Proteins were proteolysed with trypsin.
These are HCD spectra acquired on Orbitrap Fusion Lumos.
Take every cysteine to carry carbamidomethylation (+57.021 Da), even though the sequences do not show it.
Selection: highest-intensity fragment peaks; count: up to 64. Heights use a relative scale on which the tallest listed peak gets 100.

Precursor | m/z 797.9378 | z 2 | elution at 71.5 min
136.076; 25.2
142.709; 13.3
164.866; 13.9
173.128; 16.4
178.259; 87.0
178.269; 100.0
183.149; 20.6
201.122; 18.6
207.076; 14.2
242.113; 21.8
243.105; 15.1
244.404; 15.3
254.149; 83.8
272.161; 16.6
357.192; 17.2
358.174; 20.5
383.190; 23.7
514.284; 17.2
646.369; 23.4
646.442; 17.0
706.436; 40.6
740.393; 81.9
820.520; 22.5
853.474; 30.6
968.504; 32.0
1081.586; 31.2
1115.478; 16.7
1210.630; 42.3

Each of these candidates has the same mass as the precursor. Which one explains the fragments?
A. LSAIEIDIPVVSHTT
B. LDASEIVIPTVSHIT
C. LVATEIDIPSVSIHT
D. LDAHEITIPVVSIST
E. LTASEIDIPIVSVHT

Option A, LSAIEIDIPVVSHTT. Number of matched b and y ions: 9 for A, 0 for B, 6 for C, 0 for D and 0 for E.

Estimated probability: 0.99
Fragment annotation: 173.128 (a2) | 201.122 (b2) | 254.149 (b3-18) | 272.161 (b3) | 358.174 (y3) | 514.284 (b5) | 740.393 (y7) | 853.474 (y8) | 968.504 (y9) | 1081.586 (y10) | 1210.630 (y11)